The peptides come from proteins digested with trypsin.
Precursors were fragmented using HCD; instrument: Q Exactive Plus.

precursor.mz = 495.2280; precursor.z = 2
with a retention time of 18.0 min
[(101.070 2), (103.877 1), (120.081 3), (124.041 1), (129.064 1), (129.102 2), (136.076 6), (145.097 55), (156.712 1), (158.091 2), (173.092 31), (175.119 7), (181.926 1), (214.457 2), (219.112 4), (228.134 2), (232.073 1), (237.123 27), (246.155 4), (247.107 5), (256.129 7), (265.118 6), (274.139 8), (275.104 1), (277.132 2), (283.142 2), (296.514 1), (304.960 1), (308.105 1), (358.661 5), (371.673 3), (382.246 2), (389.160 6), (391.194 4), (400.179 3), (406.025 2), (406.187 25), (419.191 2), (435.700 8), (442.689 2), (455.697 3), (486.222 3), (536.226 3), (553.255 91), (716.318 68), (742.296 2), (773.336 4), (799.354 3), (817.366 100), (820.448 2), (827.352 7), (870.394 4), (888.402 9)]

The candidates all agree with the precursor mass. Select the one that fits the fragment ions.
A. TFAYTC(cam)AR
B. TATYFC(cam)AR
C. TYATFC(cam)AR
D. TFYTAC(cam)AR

Answer: B (TATYFC(cam)AR). Matched b and y ions by option: 4 for A, 11 for B, 7 for C and 4 for D.

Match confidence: secure
Peak labels: 120.081 -> imm F; 136.076 -> imm Y; 145.097 -> a2; 158.091 -> y1-NH3; 173.092 -> b2; 175.119 -> y1; 232.073 -> C(cam)A internal; 237.123 -> TY-CO internal; 246.155 -> y2; 247.107 -> TY-H2O internal; 256.129 -> b3-H2O; 265.118 -> TY internal; 274.139 -> b3; 277.132 -> y4²⁺; 308.105 -> FC(cam) internal; 358.661 -> y5²⁺; 389.160 -> y3-NH3; 400.179 -> y6-H2O²⁺; 406.187 -> y3; 419.191 -> b4-H2O; 435.700 -> y7-H2O²⁺; 486.222 -> p-H2O²⁺; 536.226 -> y4-NH3; 553.255 -> y4; 716.318 -> y5; 799.354 -> y6-H2O; 817.366 -> y6; 870.394 -> y7-H2O; 888.402 -> y7